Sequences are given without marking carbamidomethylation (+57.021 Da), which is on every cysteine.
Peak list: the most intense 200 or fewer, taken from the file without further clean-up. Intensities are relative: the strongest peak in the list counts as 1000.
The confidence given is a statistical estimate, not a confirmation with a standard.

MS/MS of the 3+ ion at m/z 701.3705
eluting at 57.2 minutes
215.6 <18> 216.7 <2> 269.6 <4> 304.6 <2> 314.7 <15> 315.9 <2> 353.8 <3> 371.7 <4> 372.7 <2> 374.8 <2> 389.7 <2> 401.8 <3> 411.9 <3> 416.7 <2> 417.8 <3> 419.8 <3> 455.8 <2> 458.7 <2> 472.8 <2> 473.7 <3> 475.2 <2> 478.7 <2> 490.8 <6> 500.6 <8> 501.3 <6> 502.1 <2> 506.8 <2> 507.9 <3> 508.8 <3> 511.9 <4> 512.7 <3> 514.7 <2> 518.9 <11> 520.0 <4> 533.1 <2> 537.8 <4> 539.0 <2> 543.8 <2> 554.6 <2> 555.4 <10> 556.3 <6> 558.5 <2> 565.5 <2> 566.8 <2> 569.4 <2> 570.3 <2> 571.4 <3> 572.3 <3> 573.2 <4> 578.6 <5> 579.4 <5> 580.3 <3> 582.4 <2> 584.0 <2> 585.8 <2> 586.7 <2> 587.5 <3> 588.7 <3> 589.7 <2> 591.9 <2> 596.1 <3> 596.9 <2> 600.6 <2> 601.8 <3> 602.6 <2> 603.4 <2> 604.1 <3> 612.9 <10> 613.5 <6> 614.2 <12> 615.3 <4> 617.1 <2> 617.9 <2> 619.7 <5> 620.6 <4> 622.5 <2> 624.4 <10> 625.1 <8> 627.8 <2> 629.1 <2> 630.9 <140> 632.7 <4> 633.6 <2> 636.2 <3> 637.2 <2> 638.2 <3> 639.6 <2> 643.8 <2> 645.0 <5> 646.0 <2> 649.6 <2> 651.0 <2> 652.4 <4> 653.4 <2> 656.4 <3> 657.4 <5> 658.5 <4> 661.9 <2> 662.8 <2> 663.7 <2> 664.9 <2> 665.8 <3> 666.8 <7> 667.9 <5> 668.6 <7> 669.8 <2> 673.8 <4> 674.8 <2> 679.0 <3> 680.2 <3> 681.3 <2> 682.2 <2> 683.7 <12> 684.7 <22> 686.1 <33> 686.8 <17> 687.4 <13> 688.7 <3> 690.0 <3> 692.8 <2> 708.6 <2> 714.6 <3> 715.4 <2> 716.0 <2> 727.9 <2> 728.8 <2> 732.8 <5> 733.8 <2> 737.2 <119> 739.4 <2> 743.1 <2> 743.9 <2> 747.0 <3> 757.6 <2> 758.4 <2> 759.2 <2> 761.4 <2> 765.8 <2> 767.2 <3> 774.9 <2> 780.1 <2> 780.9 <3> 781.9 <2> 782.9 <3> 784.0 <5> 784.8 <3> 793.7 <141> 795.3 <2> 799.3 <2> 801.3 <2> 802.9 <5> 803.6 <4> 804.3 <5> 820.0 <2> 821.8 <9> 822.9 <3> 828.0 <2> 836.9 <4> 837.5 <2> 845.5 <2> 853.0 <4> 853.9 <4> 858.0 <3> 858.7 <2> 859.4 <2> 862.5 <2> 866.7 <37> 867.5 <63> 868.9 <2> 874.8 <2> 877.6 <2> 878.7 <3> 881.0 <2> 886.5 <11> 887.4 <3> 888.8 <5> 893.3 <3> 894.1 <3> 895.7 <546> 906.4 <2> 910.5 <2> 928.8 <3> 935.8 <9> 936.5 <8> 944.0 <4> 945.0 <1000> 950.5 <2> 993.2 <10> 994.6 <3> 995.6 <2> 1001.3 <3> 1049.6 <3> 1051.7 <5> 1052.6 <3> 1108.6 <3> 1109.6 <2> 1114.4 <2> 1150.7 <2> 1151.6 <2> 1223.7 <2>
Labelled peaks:
ion	m/z
y(5)	684.7
y(11) 2+	686.1
y(14) 2+ +FLT	866.7
Matches:
1. TLVGFLTFDSSLHFYNLK	0.60
Observed mass: 2101.090 Da

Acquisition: The sample originates from Chlamydomonas reinhardtii. Experimental condition: run type: fraction series; material: whole cells; fraction: 50. Cleaved with trypsin. Precursor fragmentation: CID. Low-resolution MS/MS; allow 0.5 m/z on fragment masses.